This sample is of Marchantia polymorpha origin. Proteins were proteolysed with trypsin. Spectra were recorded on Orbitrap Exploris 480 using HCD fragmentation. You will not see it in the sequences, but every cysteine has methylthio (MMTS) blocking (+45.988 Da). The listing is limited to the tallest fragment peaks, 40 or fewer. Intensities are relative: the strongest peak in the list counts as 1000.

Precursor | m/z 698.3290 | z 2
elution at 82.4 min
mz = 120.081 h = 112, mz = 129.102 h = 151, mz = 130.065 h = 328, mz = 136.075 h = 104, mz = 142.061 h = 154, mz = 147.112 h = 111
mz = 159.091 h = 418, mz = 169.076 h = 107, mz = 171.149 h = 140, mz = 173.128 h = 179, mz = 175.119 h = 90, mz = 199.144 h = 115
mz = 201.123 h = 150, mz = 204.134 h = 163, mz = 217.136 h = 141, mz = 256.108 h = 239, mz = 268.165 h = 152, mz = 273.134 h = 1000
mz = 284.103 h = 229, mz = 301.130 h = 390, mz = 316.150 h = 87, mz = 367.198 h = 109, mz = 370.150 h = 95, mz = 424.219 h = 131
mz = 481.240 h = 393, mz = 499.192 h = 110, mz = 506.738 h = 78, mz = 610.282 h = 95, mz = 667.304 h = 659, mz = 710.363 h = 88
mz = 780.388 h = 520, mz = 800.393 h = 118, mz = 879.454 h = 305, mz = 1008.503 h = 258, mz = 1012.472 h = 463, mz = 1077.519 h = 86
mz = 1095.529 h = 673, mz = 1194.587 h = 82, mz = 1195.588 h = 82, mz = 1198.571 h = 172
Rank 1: NWSEVLGEGGYGK (0.99)
Modifications: none
Theoretical neutral mass: 1394.6466 Da
Precursor mass error: -2.3 ppm
Bonds covered: 11 of 12
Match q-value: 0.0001
Observed mass: 1394.643 Da
Stretches of unproven order: N1-W2
Matched peaks: 129.102 (y1-H2O); 136.075 (imm(Y)); 147.112 (y1); 159.091 (imm(W)); 204.134 (y2); 273.134 (a2); 284.103 (b2-NH3); 301.130 (b2); 316.150 (internal SEV); 367.198 (y3); 370.150 (b3-H2O); 424.219 (y4); 481.240 (y5); 499.192 (b4-H2O); 610.282 (y6); 667.304 (y7); 780.388 (y8); 879.454 (y9); 1008.503 (y10); 1077.519 (y11-H2O); 1095.529 (y11)